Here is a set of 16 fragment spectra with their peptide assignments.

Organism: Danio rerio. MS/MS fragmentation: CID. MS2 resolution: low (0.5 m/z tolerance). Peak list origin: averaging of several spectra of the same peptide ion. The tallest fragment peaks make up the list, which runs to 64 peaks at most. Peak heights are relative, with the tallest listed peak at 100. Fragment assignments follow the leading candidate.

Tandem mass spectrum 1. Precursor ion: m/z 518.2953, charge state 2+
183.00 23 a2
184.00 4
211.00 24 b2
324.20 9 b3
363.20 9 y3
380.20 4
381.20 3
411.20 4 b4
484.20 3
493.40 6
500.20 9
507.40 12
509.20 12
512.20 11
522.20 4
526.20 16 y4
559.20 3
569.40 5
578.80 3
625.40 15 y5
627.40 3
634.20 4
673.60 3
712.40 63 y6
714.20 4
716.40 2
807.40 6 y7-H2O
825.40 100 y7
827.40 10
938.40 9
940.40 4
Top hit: LPLSVYSTR 0.99
PTMs: none
Theoretical neutral mass: 1034.5760 Da

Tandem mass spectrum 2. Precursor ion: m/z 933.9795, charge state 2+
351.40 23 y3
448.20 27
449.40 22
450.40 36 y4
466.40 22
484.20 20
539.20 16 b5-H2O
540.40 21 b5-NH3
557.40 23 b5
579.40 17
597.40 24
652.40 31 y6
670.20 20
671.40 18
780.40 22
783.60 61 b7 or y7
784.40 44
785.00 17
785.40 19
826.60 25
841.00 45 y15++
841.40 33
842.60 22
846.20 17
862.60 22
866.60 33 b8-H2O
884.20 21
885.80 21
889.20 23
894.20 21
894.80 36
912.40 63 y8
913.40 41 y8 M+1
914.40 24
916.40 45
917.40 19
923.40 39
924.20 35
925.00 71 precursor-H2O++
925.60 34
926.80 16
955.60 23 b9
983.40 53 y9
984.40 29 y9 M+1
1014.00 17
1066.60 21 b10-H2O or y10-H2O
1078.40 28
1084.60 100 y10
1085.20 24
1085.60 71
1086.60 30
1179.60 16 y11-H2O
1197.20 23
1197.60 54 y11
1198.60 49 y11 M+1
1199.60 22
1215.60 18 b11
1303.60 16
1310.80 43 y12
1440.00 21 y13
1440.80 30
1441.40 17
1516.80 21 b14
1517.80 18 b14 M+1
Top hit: GELKELLTAEMSDVFGK 0.99
PTMs: none
Theoretical neutral mass: 1865.9445 Da

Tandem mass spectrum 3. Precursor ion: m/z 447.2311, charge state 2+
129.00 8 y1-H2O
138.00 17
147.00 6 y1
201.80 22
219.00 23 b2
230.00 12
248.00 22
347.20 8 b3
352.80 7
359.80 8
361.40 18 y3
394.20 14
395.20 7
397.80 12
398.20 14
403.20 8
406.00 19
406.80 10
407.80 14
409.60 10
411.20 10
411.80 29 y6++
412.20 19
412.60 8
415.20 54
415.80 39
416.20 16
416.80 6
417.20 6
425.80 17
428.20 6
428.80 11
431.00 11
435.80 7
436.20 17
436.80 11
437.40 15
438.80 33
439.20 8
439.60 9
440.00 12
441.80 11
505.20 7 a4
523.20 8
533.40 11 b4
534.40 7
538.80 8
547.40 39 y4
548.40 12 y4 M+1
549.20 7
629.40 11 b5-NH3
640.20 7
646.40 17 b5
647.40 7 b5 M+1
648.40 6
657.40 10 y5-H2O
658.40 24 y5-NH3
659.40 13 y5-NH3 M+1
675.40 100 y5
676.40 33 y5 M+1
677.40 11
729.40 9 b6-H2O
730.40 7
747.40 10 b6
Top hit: AM[Oxidation]QWITK 0.99
PTMs: oxidation on M2
Theoretical neutral mass: 892.4477 Da

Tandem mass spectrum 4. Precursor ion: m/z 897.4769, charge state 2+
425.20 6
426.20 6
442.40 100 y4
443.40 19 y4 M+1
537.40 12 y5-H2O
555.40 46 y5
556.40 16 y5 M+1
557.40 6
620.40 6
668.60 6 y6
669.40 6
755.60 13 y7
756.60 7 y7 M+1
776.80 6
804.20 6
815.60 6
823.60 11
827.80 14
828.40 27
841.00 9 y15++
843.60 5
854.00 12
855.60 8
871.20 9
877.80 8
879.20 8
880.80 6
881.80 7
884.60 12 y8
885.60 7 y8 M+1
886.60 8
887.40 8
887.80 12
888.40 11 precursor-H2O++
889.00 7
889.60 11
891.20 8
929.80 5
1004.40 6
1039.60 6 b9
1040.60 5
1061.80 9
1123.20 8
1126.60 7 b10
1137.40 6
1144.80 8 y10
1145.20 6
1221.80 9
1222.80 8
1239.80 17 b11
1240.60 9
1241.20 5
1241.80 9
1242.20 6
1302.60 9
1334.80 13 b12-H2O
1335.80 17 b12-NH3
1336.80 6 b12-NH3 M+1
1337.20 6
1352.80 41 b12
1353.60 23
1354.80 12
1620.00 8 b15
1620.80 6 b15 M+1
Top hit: IQYSSAM[Oxidation]LESLLPGIR 0.99
PTMs: oxidation on M7
Theoretical neutral mass: 1792.9393 Da

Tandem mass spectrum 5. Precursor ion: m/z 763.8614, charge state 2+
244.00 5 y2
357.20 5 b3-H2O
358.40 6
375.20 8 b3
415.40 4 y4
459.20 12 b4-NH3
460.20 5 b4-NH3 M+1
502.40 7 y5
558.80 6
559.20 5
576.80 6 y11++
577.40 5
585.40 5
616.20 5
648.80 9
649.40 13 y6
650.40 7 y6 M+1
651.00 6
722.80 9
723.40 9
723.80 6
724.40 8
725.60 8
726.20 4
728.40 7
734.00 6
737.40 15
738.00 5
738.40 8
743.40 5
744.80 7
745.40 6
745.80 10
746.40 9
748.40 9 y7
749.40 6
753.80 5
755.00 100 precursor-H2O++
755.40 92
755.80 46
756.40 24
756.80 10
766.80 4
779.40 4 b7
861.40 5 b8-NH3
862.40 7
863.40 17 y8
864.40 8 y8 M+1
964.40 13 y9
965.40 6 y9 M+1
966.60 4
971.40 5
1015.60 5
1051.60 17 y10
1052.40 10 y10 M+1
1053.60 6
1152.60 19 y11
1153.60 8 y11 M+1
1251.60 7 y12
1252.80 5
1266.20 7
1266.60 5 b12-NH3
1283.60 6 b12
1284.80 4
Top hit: QFVTSTDVM[Oxidation]SGNPK 0.99
PTMs: oxidation on M9
Theoretical neutral mass: 1525.7083 Da
Protein match: Plastin-3 (pls3, Q6DG81)
Protein positions: 347-360

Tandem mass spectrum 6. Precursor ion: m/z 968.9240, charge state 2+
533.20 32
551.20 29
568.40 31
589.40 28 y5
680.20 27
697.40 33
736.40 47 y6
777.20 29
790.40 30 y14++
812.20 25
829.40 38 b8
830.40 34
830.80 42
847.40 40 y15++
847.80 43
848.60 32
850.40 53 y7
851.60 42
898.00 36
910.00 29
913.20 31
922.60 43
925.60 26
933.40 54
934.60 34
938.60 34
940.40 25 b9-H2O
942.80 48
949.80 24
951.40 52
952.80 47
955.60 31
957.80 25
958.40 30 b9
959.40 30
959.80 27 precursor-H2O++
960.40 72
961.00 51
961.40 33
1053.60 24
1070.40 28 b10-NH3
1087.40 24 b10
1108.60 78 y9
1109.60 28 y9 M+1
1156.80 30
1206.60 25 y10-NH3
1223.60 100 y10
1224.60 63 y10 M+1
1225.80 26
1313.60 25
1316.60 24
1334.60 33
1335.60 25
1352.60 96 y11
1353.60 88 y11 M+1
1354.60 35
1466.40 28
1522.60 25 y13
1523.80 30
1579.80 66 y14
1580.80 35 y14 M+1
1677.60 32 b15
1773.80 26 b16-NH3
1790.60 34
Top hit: NENGGLEDEENFEEAIK 0.99
PTMs: none
Theoretical neutral mass: 1935.8334 Da
Protein match: NEDD8-activating enzyme E1 regulatory subunit (nae1, Q7SXP2)
Protein positions: 253-269

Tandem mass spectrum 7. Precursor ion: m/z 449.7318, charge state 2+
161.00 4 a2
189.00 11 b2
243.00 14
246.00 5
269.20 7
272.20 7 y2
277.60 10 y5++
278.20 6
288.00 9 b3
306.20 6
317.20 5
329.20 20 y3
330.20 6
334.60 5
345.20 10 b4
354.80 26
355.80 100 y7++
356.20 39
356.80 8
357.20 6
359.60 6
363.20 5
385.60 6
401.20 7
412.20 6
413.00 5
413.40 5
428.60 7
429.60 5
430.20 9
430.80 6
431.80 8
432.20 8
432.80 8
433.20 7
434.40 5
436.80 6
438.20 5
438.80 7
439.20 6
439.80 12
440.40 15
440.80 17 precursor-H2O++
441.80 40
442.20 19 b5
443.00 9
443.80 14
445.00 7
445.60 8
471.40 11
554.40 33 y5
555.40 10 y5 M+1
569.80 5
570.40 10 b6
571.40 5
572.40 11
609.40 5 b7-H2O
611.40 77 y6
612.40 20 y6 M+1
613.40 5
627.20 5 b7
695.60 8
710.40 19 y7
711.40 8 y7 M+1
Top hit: GMVGPQGPR 0.99
PTMs: none
Theoretical neutral mass: 897.4491 Da

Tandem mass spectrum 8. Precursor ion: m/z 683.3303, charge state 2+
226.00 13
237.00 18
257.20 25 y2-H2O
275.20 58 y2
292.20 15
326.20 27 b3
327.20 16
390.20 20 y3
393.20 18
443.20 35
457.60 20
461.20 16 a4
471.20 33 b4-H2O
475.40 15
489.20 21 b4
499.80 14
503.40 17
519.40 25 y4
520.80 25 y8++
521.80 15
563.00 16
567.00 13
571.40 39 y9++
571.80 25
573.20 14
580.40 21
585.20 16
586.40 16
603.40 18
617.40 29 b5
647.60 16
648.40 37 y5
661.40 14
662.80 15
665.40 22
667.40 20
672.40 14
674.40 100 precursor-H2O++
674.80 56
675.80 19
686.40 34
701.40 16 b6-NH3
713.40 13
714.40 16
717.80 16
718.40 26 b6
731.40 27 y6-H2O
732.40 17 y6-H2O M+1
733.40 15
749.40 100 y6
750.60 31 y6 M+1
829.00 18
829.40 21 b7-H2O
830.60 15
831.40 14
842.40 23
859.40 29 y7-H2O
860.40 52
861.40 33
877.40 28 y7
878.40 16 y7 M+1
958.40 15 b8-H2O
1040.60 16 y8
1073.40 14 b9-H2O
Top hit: E[Glu->pyro-Glu]LTYQTEEDKK 0.99
PTMs: cyclisation to pyroglutamate on E1
Theoretical neutral mass: 1364.6460 Da

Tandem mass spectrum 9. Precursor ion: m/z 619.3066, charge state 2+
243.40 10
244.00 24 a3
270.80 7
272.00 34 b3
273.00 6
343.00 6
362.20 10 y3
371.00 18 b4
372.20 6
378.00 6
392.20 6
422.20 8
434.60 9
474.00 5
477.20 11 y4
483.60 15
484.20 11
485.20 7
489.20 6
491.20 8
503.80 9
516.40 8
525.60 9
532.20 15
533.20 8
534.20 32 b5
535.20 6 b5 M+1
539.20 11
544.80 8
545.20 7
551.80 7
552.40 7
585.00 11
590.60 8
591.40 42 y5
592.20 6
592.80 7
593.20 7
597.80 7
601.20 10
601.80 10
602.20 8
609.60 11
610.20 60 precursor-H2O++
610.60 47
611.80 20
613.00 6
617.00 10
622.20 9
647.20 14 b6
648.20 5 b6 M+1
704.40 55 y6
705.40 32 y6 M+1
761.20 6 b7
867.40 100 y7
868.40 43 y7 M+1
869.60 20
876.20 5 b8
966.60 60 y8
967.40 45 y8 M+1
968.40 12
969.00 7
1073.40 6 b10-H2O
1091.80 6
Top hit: DGVVYINDNTK 0.99
PTMs: none
Theoretical neutral mass: 1236.5986 Da

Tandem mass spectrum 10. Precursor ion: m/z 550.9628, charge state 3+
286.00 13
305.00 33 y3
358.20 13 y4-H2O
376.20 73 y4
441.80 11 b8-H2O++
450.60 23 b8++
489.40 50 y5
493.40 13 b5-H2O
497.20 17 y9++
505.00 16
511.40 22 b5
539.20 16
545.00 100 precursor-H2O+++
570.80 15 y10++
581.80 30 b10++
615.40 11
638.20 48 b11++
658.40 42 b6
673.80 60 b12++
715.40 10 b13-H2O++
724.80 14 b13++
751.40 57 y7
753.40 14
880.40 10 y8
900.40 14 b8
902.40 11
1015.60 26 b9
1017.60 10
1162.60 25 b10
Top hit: IPNSVFLEDFLATGK 0.99
PTMs: none
Theoretical neutral mass: 1649.8665 Da
Protein match: Acetoacetyl-CoA synthetase (aacs, A3QK15)
Protein positions: 253-267

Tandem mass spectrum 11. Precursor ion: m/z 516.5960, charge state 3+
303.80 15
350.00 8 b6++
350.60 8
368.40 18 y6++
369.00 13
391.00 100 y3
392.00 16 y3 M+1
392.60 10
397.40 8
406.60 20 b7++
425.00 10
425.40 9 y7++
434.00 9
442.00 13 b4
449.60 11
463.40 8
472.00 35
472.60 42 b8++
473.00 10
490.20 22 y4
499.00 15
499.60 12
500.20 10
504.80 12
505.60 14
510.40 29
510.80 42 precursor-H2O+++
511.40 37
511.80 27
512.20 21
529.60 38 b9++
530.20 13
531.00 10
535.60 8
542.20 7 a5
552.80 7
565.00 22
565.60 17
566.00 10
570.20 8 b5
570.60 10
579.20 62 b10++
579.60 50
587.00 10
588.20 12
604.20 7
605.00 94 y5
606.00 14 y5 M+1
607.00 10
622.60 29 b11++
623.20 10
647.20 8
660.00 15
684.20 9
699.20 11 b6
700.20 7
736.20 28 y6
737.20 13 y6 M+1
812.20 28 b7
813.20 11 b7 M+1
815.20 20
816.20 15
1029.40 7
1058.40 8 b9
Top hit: KLAEQELMDVSER 0.99
PTMs: none
Theoretical neutral mass: 1546.7661 Da

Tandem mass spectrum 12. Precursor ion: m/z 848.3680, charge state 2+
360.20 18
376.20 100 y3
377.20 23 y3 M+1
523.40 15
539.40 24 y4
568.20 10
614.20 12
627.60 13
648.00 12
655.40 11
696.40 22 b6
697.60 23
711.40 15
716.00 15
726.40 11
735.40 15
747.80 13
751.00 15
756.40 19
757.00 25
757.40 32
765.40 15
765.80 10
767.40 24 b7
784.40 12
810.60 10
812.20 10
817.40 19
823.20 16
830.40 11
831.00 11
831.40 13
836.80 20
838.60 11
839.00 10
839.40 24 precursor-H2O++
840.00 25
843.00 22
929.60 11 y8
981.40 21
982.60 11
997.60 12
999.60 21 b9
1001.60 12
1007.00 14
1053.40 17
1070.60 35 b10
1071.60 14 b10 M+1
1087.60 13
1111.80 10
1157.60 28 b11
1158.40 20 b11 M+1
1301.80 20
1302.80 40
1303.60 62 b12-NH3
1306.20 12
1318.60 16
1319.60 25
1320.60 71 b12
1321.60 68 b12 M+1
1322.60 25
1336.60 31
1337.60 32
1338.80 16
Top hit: NNHC[Carbamidomethyl]GIATMASYPLM[Oxidation] 0.99
PTMs: carbamidomethylation on C4 and oxidation on M15
Theoretical neutral mass: 1694.7215 Da

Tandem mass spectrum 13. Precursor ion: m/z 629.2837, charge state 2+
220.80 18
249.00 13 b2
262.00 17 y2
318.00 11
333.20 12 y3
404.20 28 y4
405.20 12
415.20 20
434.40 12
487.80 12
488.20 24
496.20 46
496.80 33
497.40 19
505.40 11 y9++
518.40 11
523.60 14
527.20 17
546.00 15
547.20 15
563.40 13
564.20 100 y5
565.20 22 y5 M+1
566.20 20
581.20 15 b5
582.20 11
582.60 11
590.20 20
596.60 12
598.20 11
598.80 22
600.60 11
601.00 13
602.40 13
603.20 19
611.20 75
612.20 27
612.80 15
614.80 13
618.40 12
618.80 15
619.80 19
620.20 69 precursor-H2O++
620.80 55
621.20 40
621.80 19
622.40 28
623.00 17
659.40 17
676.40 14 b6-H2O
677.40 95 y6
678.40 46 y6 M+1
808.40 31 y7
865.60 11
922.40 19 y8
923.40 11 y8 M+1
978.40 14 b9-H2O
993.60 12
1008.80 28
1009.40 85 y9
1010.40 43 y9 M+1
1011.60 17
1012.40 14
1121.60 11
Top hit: FTSNMLC[Carbamidomethyl]AADK 0.99
PTMs: carbamidomethylation on C7
Theoretical neutral mass: 1256.5529 Da

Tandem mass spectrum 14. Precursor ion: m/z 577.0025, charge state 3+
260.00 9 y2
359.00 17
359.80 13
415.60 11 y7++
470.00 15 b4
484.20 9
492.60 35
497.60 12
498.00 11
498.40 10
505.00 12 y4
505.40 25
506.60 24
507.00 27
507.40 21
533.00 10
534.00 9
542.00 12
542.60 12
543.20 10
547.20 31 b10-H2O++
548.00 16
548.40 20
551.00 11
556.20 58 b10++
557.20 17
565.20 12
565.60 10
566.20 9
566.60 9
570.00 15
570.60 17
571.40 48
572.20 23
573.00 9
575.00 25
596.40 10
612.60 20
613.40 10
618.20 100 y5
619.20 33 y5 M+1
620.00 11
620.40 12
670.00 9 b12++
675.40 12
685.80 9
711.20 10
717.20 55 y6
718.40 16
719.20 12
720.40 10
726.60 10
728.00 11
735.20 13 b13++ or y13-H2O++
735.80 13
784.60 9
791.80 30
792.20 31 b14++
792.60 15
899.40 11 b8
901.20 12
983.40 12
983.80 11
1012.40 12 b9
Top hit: KLDILSNDLVINMIK 0.99
PTMs: none
Theoretical neutral mass: 1727.9855 Da

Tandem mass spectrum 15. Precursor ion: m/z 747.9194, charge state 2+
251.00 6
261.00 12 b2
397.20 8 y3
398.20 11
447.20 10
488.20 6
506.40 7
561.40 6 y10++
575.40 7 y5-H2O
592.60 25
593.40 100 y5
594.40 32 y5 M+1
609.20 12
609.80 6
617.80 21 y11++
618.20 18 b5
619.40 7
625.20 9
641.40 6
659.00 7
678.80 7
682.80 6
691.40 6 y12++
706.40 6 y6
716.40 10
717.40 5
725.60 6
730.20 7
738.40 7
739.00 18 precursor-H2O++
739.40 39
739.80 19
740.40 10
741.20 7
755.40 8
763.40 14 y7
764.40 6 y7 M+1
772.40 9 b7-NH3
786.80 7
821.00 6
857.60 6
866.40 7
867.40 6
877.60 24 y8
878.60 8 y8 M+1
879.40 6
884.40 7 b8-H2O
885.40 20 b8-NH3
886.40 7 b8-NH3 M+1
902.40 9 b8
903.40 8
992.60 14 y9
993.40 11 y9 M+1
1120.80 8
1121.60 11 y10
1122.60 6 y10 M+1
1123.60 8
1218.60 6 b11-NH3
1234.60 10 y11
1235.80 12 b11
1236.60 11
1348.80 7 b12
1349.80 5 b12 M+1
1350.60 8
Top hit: IFLEDNGLPVHIK 0.99
PTMs: none
Theoretical neutral mass: 1493.8242 Da
Protein match: Cytochrome c oxidase subunit 7A1, mitochondrial (cox7a1, Q08CE7)
Protein positions: 32-44

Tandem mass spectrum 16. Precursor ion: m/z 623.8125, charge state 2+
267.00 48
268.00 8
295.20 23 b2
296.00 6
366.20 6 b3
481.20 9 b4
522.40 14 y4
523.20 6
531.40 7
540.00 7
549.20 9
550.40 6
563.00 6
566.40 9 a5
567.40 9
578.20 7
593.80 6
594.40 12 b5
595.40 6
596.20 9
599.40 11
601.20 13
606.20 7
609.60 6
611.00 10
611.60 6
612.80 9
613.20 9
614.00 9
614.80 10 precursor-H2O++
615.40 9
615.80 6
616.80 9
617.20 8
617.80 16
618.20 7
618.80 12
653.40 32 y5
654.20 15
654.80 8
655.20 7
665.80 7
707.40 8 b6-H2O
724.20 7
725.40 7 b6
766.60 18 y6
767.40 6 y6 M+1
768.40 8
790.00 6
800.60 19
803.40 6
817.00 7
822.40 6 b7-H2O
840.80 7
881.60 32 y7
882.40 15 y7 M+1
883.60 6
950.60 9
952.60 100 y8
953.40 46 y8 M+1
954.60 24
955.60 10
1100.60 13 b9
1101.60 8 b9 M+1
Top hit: FFADLMDFIK 0.99
PTMs: none
Theoretical neutral mass: 1245.6104 Da